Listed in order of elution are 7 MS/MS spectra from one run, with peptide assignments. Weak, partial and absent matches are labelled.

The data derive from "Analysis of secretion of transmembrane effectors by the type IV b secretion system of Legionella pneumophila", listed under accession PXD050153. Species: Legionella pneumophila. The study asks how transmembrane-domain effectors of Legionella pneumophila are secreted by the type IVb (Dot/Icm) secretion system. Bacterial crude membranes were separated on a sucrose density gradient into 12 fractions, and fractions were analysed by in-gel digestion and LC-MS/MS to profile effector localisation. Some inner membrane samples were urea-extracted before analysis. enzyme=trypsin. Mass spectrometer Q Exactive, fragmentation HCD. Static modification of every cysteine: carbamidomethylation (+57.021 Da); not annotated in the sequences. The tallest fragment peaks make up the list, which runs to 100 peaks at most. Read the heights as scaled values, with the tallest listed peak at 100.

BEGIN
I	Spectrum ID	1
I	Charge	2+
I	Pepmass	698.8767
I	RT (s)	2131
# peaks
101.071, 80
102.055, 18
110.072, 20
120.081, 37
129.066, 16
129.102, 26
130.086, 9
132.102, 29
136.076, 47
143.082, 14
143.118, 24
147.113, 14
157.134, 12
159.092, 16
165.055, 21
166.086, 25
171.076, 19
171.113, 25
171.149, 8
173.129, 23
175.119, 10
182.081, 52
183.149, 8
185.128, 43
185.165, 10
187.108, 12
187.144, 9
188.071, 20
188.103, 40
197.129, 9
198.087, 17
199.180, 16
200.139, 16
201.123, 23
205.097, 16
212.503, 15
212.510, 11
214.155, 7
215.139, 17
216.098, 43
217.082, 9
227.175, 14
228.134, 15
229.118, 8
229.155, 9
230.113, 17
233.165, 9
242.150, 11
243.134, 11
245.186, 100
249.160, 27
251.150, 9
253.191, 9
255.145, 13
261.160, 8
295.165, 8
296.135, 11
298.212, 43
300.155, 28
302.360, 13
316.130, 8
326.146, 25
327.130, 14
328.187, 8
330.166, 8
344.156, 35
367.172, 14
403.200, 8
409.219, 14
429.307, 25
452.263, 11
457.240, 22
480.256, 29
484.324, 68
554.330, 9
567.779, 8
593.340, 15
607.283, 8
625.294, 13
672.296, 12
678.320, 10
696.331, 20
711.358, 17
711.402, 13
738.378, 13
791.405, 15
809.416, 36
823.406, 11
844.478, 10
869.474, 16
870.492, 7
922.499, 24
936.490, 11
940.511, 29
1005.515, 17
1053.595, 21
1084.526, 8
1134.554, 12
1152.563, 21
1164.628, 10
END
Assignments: {"132.102": "y1 +L", "245.186": "y2 +L", "711.402": "y6", "869.474": "y8 +SA", "940.511": "y9 +A", "1053.595": "y10 +L", "216.098": "b2 +NT", "344.156": "b3 +Q", "457.240": "b4 +L", "823.406": "b8", "936.490": "b9 +I", "1152.563": "b11 +SE", "227.175": "y2-H2O", "922.499": "y9-H2O", "1164.628": "y11-NH3", "198.087": "b2-H2O", "326.146": "b3-H2O", "327.130": "b3-NH3", "403.200": "b8-H2O++", "1005.515": "b10-H2O", "1134.554": "b11-H2O", "567.779": "b11-H2O++", "188.103": "a2", "230.113": "internal ASA", "296.135": "internal SAH", "330.166": "internal ISE", "367.172": "internal ASAH", "409.219": "internal SAHI", "101.071": "Imm-Q", "102.055": "Imm-E", "110.072": "Imm-H"}
Peptide candidates:
* NTQLASAHISELL	firm

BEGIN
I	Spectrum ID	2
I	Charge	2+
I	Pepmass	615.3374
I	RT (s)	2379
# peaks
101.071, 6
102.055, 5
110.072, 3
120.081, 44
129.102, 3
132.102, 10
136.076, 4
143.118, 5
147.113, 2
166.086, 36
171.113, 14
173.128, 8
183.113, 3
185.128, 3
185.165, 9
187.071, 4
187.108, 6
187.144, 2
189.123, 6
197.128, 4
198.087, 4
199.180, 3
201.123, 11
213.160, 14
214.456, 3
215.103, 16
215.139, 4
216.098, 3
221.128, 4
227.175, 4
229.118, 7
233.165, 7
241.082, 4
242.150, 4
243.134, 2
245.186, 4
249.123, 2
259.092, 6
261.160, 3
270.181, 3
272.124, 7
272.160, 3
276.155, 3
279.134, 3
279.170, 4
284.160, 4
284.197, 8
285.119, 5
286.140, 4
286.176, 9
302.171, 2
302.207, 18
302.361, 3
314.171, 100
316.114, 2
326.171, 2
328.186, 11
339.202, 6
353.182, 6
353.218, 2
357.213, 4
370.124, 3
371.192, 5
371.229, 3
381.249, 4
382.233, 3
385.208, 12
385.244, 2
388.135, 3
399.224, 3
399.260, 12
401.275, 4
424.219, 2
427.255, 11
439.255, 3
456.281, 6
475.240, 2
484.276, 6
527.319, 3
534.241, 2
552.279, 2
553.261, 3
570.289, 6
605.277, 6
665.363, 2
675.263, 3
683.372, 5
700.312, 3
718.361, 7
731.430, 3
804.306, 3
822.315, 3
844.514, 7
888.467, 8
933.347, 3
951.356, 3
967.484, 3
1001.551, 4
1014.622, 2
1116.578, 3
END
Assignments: none made
Peptide candidates: unidentified

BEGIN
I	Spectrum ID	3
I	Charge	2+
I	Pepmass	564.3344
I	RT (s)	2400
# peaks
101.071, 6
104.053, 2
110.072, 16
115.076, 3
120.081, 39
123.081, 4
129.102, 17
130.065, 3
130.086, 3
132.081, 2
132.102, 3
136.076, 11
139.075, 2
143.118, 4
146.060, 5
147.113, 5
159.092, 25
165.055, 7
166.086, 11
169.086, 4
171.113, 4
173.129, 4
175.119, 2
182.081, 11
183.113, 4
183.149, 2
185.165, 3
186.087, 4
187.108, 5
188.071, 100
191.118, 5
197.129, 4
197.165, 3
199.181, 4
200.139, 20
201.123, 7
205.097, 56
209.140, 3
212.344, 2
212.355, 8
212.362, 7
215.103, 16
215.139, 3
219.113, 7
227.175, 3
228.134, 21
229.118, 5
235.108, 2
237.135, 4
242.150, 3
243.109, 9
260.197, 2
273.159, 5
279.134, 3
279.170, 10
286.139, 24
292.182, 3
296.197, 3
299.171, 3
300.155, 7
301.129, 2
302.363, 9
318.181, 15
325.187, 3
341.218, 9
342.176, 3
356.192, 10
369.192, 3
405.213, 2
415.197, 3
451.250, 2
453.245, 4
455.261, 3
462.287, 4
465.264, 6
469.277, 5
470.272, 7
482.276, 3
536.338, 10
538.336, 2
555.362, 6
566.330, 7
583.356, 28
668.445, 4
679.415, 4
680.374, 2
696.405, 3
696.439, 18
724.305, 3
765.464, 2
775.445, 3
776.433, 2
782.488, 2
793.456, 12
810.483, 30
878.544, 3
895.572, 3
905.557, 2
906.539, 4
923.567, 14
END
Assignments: {"205.097": "y1 +W", "318.181": "y2 +L", "470.272": "b4", "583.356": "b5 +I", "292.182": "b5++", "696.439": "b6 +I", "810.483": "b7 +N", "923.567": "b8 +L", "462.287": "b8++", "415.197": "y3-NH3", "325.187": "b3-NH3", "453.245": "b4-NH3", "566.330": "b5-NH3", "679.415": "b6-NH3", "793.456": "b7-NH3", "905.557": "b8-H2O", "906.539": "b8-NH3", "555.362": "a5", "668.445": "a6", "782.488": "a7", "895.572": "a8", "341.218": "internal IIN", "342.176": "internal VNQ", "356.192": "internal NQI", "455.261": "internal VNQI", "469.277": "internal NQII", "101.071": "Imm-Q", "159.092": "Imm-W"}
Peptide candidates:
* KVNQIINLW	firm

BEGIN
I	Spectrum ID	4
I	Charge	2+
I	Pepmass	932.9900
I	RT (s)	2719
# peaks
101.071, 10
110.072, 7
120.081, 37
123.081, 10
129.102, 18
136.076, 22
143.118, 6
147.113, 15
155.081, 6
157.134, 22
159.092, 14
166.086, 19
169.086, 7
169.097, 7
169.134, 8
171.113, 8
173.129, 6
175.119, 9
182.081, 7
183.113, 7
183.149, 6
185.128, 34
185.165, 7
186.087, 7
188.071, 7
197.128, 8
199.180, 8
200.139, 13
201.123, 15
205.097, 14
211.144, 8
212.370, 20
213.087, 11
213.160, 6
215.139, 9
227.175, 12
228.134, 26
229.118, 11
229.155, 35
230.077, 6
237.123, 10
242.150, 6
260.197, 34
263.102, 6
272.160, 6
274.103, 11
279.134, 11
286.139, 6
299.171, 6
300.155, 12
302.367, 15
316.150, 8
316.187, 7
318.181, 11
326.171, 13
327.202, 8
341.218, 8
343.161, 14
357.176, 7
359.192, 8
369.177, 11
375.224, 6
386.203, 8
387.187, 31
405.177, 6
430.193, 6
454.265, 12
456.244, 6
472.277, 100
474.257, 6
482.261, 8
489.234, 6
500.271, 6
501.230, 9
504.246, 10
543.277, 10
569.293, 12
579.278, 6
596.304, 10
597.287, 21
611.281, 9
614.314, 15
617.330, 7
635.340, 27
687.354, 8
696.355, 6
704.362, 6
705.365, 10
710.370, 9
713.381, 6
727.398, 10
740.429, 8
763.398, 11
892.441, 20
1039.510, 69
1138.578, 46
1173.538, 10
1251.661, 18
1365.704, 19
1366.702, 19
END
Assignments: {"147.113": "y1 +K", "260.197": "y2 +L", "375.224": "y3 +D", "472.277": "y4 +P", "635.340": "y5 +Y", "763.398": "y6 +Q", "892.441": "y7 +E", "1039.510": "y8 +F", "1138.578": "y9 +V", "1251.661": "y10 +L", "1365.704": "y11 +N", "185.128": "b2 +IA", "272.160": "b3 +S", "387.187": "b4 +N(deam)", "500.271": "b5 +L", "614.314": "b6 +N", "727.398": "b7 +L", "129.102": "y1-H2O", "454.265": "y4-H2O", "617.330": "y5-H2O", "369.177": "b4-H2O", "482.261": "b5-H2O", "596.304": "b6-H2O", "597.287": "b6-NH3", "710.370": "b7-NH3", "157.134": "a2", "359.192": "a4", "185.165": "internal LV-CO", "200.139": "internal LN-CO", "201.123": "internal N(deam)L-CO", "213.087": "internal PD", "213.160": "internal LV", "228.134": "internal LN", "229.118": "internal N(deam)L", "274.103": "internal ASN(deam)", "316.150": "internal SN(deam)L", "326.171": "internal PDL", "327.202": "internal NLV", "341.218": "internal LNL", "343.161": "internal N(deam)LN", "405.177": "internal FEQ", "430.193": "internal SN(deam)LN", "456.244": "internal N(deam)LNL", "489.234": "internal YPDL", "504.246": "internal VFEQ", "101.071": "Imm-Q", "120.081": "Imm-F", "136.076": "Imm-Y", "1366.702": "y11 iso1"}
Peptide candidates:
* IASN(deam)LNLVFEQYPDLK	firm

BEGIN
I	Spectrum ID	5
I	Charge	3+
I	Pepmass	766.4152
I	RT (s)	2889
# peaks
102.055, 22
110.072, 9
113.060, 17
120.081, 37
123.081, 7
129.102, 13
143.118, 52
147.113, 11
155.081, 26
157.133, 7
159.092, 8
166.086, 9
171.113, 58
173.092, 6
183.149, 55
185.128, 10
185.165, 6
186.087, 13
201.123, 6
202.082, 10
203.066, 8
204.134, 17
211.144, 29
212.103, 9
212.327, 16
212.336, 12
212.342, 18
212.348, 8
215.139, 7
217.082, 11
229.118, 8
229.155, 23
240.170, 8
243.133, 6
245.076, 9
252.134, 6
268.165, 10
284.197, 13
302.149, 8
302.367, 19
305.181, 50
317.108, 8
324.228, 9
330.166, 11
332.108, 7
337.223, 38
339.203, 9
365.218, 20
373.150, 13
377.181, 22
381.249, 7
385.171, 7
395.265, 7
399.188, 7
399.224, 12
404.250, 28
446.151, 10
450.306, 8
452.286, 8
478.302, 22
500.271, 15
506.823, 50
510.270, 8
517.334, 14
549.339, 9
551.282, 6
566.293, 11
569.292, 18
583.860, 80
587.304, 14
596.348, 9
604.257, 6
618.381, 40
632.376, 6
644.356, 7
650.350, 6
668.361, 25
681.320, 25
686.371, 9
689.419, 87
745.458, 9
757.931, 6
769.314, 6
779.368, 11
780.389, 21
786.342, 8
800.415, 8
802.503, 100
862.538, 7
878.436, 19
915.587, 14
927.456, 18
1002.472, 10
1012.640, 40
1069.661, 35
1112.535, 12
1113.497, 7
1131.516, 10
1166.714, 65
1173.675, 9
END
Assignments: {"147.113": "y1 +K", "204.134": "y2 +G", "305.181": "y3 +T", "404.250": "y4 +V", "517.334": "y5 +I", "618.381": "y6 +T", "689.419": "y7 +A", "802.503": "y8 +L", "915.587": "y9 +I", "1012.640": "y10 +P", "506.823": "y10++", "1069.661": "y11 +G", "1166.714": "y12 +P", "583.860": "y12++", "171.113": "b2 +AV", "284.197": "b3 +L", "399.224": "b4 +D", "500.271": "b5 +T", "587.304": "b6 +S", "686.371": "b7 +V", "800.415": "b8 +N", "1002.472": "b10 +SD", "1131.516": "b11 +E", "129.102": "y1-H2O", "569.292": "b6-H2O", "668.361": "b7-H2O", "1113.497": "b11-H2O", "143.118": "a2", "155.081": "internal PG", "157.133": "internal LA-CO", "173.092": "internal AT", "183.149": "internal PI-CO", "185.128": "internal LA", "201.123": "internal VT", "202.082": "internal NS", "203.066": "internal SD", "211.144": "internal PI", "215.139": "internal TI", "217.082": "internal DT", "229.118": "internal LD", "245.076": "internal DE", "252.134": "internal PGP", "268.165": "internal GPI", "317.108": "internal NSD", "324.228": "internal PIL", "330.166": "internal LDT", "332.108": "internal SDE", "365.218": "internal PGPI", "381.249": "internal GPIL", "395.265": "internal PILA", "446.151": "internal NSDE", "478.302": "internal PGPIL", "549.339": "internal PGPILA", "102.055": "Imm-E"}
Peptide candidates:
* AVLDTSVNSDEPGPILATIVTGK	firm

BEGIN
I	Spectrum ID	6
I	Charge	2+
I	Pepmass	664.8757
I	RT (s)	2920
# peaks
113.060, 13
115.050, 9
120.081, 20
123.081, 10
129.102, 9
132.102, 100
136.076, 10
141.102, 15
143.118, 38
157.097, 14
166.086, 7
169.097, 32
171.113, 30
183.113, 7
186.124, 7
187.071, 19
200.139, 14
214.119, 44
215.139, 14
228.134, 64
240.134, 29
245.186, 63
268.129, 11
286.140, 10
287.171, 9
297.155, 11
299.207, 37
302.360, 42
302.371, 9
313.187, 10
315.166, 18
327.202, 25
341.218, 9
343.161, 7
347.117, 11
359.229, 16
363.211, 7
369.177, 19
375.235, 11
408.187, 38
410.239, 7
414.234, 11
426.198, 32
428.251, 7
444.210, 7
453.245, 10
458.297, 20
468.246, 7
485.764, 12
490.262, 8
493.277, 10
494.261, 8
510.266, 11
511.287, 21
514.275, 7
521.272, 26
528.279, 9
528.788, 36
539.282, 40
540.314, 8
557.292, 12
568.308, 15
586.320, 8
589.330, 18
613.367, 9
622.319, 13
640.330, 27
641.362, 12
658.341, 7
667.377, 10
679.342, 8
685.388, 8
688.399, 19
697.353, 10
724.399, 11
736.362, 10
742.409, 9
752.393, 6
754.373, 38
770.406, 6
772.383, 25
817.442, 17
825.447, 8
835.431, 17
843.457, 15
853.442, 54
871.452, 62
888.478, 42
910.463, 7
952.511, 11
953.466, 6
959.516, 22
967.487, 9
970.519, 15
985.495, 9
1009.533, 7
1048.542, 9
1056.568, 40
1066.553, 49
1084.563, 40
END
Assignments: {"132.102": "y1 +L", "245.186": "y2 +L", "359.229": "y4 +GG", "458.297": "y5 +V", "187.071": "b2 +EG", "286.140": "b3 +V", "343.161": "b4 +G", "444.210": "b5 +T", "557.292": "b6 +I", "658.341": "b7 +T", "772.383": "b9 +GG", "871.452": "b10 +V", "970.519": "b11 +V", "1084.563": "b13 +GG", "341.218": "y4-H2O", "268.129": "b3-H2O", "426.198": "b5-H2O", "539.282": "b6-H2O", "640.330": "b7-H2O", "697.353": "b8-H2O", "754.373": "b9-H2O", "853.442": "b10-H2O", "952.511": "b11-H2O", "1009.533": "b12-H2O", "1066.553": "b13-H2O", "315.166": "a4", "843.457": "a10", "1056.568": "a13", "214.119": "internal GVG", "228.134": "internal GGL", "313.187": "internal GGVV", "327.202": "internal VGGL"}
Peptide candidates:
* EGVGTITGGVVGGLL	firm

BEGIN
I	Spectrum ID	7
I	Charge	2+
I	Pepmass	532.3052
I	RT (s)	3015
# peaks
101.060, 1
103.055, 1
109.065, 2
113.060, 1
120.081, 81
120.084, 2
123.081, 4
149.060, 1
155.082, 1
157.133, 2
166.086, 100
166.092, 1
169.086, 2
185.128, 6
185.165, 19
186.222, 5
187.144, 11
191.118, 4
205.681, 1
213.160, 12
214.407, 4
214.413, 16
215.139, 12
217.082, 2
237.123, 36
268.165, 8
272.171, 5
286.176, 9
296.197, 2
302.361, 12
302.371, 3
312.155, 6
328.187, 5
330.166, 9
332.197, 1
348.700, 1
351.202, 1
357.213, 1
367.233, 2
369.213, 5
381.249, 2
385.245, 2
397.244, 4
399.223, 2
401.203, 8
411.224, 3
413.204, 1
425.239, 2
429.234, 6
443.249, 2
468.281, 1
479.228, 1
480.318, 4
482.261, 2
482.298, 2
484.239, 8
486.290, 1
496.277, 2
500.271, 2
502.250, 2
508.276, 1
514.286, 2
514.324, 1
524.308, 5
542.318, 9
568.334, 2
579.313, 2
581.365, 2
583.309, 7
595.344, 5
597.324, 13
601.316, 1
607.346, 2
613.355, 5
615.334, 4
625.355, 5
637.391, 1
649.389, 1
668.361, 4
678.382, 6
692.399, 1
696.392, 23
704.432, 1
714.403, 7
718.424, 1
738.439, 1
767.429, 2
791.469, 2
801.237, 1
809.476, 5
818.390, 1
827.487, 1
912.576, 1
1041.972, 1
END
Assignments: {"166.086": "y1 +F", "237.123": "y2 +A", "213.160": "b2 +VL", "328.187": "b3 +D", "429.234": "b4 +T", "542.318": "b5 +L", "613.355": "b6 +A", "714.403": "b7 +T", "827.487": "b8 +L", "332.197": "y3-H2O", "411.224": "b4-H2O", "524.308": "b5-H2O", "595.344": "b6-H2O", "696.392": "b7-H2O", "809.476": "b8-H2O", "185.165": "a2", "514.324": "a5", "157.133": "internal LA-CO", "185.128": "internal LA", "187.144": "internal TL-CO", "215.139": "internal TL", "217.082": "internal DT", "268.165": "internal TLA-H2O", "286.176": "internal TLA", "312.155": "internal LDT-H2O", "330.166": "internal LDT", "357.213": "internal ATLA", "401.203": "internal DTLA", "443.249": "internal LDTL", "120.081": "Imm-F"}
Peptide candidates:
* VLDTLATLAF	firm